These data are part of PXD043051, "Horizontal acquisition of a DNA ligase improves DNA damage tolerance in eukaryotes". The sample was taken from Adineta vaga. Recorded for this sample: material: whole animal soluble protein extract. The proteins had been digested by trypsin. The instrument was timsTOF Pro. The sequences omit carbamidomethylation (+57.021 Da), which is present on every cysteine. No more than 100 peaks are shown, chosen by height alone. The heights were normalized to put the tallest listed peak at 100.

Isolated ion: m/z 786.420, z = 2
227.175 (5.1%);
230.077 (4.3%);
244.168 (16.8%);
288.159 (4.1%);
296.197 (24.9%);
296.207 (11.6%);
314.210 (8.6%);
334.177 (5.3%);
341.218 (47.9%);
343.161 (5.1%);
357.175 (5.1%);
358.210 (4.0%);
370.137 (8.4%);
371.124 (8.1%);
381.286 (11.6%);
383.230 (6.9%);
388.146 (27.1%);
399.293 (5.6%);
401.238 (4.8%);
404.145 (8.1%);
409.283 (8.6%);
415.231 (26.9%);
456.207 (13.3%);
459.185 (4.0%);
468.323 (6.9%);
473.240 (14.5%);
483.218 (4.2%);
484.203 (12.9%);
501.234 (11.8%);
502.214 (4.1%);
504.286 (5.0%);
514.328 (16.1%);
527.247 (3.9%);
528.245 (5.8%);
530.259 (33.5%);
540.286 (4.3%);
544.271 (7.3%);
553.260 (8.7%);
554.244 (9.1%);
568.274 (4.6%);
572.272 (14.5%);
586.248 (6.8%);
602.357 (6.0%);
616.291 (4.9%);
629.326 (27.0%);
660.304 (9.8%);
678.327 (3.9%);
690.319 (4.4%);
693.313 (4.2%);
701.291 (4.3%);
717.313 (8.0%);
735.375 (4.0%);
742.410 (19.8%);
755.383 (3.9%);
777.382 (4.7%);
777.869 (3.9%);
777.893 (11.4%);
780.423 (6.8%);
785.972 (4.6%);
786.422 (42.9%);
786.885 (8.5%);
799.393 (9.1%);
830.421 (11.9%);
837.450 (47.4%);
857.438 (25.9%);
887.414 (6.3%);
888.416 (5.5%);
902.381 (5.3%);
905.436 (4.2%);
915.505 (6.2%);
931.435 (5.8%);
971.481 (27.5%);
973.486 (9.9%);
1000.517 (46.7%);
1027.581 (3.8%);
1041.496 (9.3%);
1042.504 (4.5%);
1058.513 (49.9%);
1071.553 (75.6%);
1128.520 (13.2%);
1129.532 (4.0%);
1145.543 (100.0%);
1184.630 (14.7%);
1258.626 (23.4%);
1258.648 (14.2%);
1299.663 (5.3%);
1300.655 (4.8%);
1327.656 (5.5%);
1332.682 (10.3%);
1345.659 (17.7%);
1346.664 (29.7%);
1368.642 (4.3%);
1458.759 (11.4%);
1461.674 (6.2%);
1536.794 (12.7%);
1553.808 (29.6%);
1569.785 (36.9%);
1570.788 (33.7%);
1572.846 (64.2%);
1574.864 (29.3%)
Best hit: LLSISSNDIVDGNPK, 99%
PTMs: none
Monoisotopic mass: 1570.8203 Da
Backbone bonds with an ion: 13 of 14
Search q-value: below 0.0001
Observed mass: 1570.825 Da
Residues whose order the peaks leave open: P14-K15
Annotation: 244.168 (y(2)), 358.210 (y(3)), 415.231 (y(4)), 530.259 (y(5)), 629.326 (y(6)), 742.410 (y(7)), 857.438 (y(8)), 971.481 (y(9)), 1058.513 (y(10)), 1145.543 (y(11)), 1258.626 (y(12)), 1345.659 (y(13)), 1458.759 (y(14)), 227.175 (b(2)), 314.210 (b(3)), 514.328 (b(5)), 830.421 (b(8)), 1041.496 (y(10)-NH3), 1128.520 (y(11)-NH3), 1327.656 (y(13)-H2O), 296.197 (b(3)-H2O), 409.283 (b(4)-H2O), 786.422 (prec^2+), 343.161 (int(NDI)), 401.238 (int(LSIS)), 404.145 (int(SSND)), 1042.504 (y(10)-NH3 M+1), 1129.532 (y(11)-NH3 M+1)